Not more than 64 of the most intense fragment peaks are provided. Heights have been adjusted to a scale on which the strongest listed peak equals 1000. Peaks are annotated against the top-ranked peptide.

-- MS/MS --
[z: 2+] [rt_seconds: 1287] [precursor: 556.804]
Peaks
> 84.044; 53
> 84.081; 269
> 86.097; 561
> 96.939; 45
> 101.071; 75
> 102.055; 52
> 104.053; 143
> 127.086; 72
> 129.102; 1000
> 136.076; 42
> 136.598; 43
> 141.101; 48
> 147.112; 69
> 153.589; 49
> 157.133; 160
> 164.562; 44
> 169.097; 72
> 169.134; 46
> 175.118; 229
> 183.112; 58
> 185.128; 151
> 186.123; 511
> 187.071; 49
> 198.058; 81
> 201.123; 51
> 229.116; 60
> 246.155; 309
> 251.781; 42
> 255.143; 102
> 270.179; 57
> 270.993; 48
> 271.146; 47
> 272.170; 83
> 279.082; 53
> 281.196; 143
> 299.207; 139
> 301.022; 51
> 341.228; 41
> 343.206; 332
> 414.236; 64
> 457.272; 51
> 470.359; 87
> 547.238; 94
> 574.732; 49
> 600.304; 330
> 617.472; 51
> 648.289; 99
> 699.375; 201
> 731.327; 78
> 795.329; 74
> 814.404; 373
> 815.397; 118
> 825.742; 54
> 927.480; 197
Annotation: 84.081 (imm(K-NH3)), 86.097 (imm(L/I)), 169.097 (b(2)-NH3), 175.118 (y(1)), 186.123 (b(2)), 187.071 (int AD), 201.123 (int ID-CO), 229.116 (int ID), 255.143 (y(2)-NH3), 272.170 (y(2)), 281.196 (b(3)-H2O), 299.207 (b(3)), 343.206 (y(3)), 414.236 (b(4)), 600.304 (y(6)), 699.375 (y(7)), 814.404 (y(8)), 927.480 (y(9))
Best hit: GKIDVAADAPR (near certain)
Protein match: Leucine--tRNA ligase (leuS, A0A0K2GJ43) | Location: 766-776 | Observed mass: 1111.593 Da

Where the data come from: Source organism: Nitrospira moscoviensis. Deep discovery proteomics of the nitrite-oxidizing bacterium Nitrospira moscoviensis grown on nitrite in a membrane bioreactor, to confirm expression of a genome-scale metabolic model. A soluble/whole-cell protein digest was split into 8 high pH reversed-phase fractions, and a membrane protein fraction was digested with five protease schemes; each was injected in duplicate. Experimental condition: run type: fraction series; strain: M-1; genome: NZ_CP011801.1; material: cells; medium: NOB mineral salts medium with nitrite; setting: membrane bioreactor, steady state; extract: soluble protein fraction, high pH reversed-phase fractionated; fraction: high pH fraction 1. Proteins were proteolysed with trypsin. The spectra were recorded on Q Exactive.